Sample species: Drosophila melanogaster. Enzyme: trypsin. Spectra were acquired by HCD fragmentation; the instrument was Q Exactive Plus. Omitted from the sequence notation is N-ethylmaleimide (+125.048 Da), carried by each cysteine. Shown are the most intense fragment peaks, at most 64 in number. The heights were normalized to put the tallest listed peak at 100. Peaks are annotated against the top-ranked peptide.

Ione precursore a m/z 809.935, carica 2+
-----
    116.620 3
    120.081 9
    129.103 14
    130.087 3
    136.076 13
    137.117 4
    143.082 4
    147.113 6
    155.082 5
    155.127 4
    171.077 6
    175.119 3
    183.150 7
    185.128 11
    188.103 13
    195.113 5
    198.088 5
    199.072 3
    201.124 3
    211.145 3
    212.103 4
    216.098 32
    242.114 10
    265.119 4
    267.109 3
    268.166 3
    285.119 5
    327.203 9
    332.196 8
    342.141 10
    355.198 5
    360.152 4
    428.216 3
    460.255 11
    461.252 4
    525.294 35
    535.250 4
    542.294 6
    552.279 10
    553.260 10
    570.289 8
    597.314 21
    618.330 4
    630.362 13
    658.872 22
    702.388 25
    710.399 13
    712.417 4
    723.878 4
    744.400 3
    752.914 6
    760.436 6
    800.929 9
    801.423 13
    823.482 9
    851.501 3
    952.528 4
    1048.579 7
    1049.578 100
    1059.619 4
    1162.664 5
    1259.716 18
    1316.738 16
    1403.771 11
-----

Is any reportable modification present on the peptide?
Yes: a heavy SILAC label on R14.

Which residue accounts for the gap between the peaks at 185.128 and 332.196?
Difference 147.068, in line with phenylalanine (F) (residue mass 147.068).

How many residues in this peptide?
Its length is 14 residues.

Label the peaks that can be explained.
y1+ +R[Label:13C(6)15N(4)] 185.128; y2+ +F 332.196; y3+ +Q 460.255; y4+ +H 597.314; y5+ +I 710.399; y6+ +I 823.482; y7+ +E 952.528; y8+ +P 1049.578; y8++ 525.294; y9+ +L 1162.664; y10+ +P 1259.716; y10++ 630.362; y11+ +G 1316.738; y11++ 658.872; y12+ +S 1403.771; y12++ 702.388; y13++ +T 752.914; b2+ +NT 216.098; b4+ +SG 360.152; b6+ +PL 570.289; y13-NH3++ 744.400; b2-H2O+ 198.088; b2-NH3+ 199.072; b3-H2O+ 285.119; b4-H2O+ 342.141; b6-H2O+ 552.279; b6-NH3+ 553.260; a2+ 188.103; a6+ 542.294; parent-H2O++ 800.929; parent-NH3++ 801.423; int. GP 155.082; int. PL-CO 183.150; int. PL 211.145; int. SGP 242.114; int. GPL 268.166; int. SGPL 355.198; F immonium 120.081

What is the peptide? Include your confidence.
#1 NTSGPLPEIIHQFR[Label:13C(6)15N(4)]: 99%

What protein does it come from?
Dolichyl-diphosphooligosaccharide--protein glycosyltransferase subunit 2 (OstDelta, Q7K110), residues 517 to 530.

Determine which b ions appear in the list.
b2, b4 and b6.

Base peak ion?
Ion: y8+. m/z: 1049.578. Corresponds to the last 8 residues (PEIIHQFR), charge 1+.

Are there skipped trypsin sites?
None.